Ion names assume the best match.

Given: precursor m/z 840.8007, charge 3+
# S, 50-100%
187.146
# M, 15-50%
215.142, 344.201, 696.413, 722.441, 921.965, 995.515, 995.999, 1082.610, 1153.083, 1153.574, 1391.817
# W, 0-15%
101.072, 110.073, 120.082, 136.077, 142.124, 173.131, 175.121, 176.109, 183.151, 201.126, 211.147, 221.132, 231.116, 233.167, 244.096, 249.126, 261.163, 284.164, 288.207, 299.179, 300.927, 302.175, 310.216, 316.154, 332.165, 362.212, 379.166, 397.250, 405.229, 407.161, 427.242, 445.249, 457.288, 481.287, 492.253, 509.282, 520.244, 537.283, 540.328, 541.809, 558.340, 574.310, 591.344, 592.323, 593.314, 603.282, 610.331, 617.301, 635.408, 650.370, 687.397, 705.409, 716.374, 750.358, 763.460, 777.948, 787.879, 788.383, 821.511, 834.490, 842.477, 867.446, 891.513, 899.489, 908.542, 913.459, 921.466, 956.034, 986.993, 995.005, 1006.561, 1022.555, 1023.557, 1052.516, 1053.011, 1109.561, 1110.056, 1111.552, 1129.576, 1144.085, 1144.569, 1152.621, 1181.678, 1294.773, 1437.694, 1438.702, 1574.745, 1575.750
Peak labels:
175.12: y1 +R
288.21: y2 +L
635.41: y5 +PHL
722.44: y6 +S
821.51: y7 +V
908.54: y8 +S
1082.61: y10 +SS
541.81: y10++
1181.68: y11 +V
591.34: y11++
1294.77: y12 +I
1391.82: y13 +P
696.41: y13++
777.95: y14++ +Y
899.49: y17++ +N(+0.98)GA
956.03: y18++ +I
1006.56: y19++ +T
249.13: b2 +FT
362.21: b3 +L
509.28: b4 +F
610.33: b5 +T
1129.58: b10
891.51: y8-NH3
231.12: b2-H2O
344.20: b3-H2O
592.32: b5-H2O
705.41: b6-H2O
1111.55: b10-H2O
221.13: a2
481.29: a4
244.10: N(+0.98)GA internal
284.16: VSP internal
310.22: PIV internal
332.17: AYP internal
397.25: PIVS internal
407.16: N(+0.98)GAY internal
445.25: AYPI internal
110.07: imm(H)
120.08: imm(F)
136.08: imm(Y)
Potential peptides:
  FTLFTIN(+0.98)GAYPIVSSSVSPHLLR (85%)
Calculated monoisotopic mass: 2519.3424 Da
Matched intensity: 41%
Backbone bonds with an ion: 16 of 22
From protein: Glutamyl aminopeptidase (pepA, A0AB35G036)
Protein positions: 102-124
Species: Leuconostoc gelidum
Precursor neutral mass: 2519.380 Da
Order not shown by the fragments: F1-T2, N7-A9, P19-L21

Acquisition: Digest: trypsin. The peptide ions were fragmented by HCD; the mass spectrometer was Q Exactive HF-X.